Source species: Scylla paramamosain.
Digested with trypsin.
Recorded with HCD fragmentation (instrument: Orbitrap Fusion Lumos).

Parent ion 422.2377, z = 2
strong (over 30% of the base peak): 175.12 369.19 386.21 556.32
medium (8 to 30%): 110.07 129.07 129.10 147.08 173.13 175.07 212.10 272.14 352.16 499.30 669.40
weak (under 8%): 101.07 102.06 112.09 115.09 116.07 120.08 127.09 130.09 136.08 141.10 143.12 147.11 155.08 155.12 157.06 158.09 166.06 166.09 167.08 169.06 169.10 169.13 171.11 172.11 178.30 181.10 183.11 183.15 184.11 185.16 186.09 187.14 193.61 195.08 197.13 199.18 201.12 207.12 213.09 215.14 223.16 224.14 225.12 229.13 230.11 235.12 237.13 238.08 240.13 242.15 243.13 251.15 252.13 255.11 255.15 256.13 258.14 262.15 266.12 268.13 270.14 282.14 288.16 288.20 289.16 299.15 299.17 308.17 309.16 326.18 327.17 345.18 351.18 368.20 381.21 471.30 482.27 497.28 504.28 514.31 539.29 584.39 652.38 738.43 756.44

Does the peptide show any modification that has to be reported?
The answer is no.

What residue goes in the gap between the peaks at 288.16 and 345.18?
The separation is 57.02, consistent with glycine (G) at residue mass 57.02.

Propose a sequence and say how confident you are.
SSLGLPNR [0.99]

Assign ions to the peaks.
112.09 → Imm-R-17
143.12 → int(LG-28)
147.08 → a2
157.06 → b2-18
158.09 → y1-17
171.11 → int(LG)
173.13 → int(SL-28)
175.07 → b2
175.12 → y1
183.11 → int(SL-18)
184.11 → int(PN-28)
201.12 → int(SL)
212.10 → int(PN)
240.13 → int(SLG-18)
258.14 → int(SLG)
270.14 → b3-18
272.14 → y2-17
288.16 → b3
289.16 → y2
327.17 → b4-18
345.18 → b4
368.20 → y3-18
369.19 → y3-17
386.21 → y3
482.27 → y4-17
499.30 → y4
539.29 → y5-17
556.32 → y5
652.38 → y6-17
669.40 → y6
738.43 → y7-18
756.44 → y7

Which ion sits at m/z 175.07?
The ion at m/z 175.07 is b2, corresponding to the first 2 residues (SS), charge 1+.